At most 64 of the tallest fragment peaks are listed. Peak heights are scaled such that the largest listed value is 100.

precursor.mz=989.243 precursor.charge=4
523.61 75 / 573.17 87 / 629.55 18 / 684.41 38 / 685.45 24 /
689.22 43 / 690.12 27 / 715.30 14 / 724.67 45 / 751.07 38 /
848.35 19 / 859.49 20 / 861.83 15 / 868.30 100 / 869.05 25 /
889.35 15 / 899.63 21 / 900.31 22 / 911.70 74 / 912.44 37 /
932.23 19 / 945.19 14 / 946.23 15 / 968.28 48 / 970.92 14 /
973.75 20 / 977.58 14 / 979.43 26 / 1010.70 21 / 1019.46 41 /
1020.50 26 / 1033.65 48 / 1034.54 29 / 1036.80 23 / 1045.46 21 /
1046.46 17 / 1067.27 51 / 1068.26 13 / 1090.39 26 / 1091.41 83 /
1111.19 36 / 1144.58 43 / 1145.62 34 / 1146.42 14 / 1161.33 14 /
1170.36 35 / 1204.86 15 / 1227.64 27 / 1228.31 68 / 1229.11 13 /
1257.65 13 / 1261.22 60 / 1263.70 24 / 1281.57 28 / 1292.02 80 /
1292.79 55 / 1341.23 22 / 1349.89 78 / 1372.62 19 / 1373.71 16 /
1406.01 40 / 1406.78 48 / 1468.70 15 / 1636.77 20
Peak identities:
y6+ 684.41
y9+ +GDY 1019.46
y11++ +AK[TMT6plex] 724.67
y15++ 911.70
y16++ +L 968.28
y17++ +M 1033.65
y18++ +I 1090.39
y19++ +C[Carbamidomethyl] 1170.36
y20++ +D 1227.64
y22++ +GA 1292.02
y24++ +LD 1406.01
b5+ 689.22
b7+ +VA 859.49
b9+ +N[Deamidated]A 1045.46
b10+ +V 1144.58
b11+ +L 1257.65
b11++ 629.55
b12+ +D 1372.62
b17++ 945.19
b18++ +M 1010.70
b19++ +L 1067.27
b25++ 1468.70
y9+ isotope 1020.50
b9+ isotope 1046.46
b10+ isotope 1145.62
b12+ isotope 1373.71
Top candidate: [TMT6plex]-AEGSDVAN[Deamidated]AVLDGADC[Carbamidomethyl]IMLSGETAK[TMT6plex]GDYPLEAVR
Match probability: 0.80
Precursor neutral mass: 3952.943 Da

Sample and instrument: The sample was obtained from Homo sapiens. Recorded for this sample: fraction: 17. Cleavage enzyme: trypsin. The fragmentation method was CID, and the measurements were made on Orbitrap Fusion Lumos. Fragment tolerance: 0.5 m/z.